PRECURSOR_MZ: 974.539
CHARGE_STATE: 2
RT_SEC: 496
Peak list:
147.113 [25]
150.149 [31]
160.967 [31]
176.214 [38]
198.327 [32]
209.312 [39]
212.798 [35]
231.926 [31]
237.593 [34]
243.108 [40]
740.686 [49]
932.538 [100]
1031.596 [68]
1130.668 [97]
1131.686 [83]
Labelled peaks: 147.113 y_1 | 243.108 b_2 | 932.538 y_8 | 1031.596 y_9 | 1130.668 y_10 | 1131.686 y_10 M+1
Candidate: QNLSDFIVVGRPIYQAK
Estimated confidence: 0.90
Monoisotopic mass: 1947.0578 Da
Intensity explained: 56%
From protein: Orotidine 5'-phosphate decarboxylase (pyrF, P56155)
Neutral mass: 1947.063 Da
Order not fixed by the main ion series: Q1-N2, L3-I7, G10-A16

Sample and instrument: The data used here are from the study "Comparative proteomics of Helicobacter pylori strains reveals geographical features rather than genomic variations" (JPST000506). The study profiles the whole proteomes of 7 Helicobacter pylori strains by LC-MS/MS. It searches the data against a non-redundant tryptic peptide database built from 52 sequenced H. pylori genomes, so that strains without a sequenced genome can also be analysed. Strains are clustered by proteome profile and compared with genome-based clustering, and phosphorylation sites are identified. Experimental condition: organism: Helicobacter pylori. Digestion enzyme: trypsin.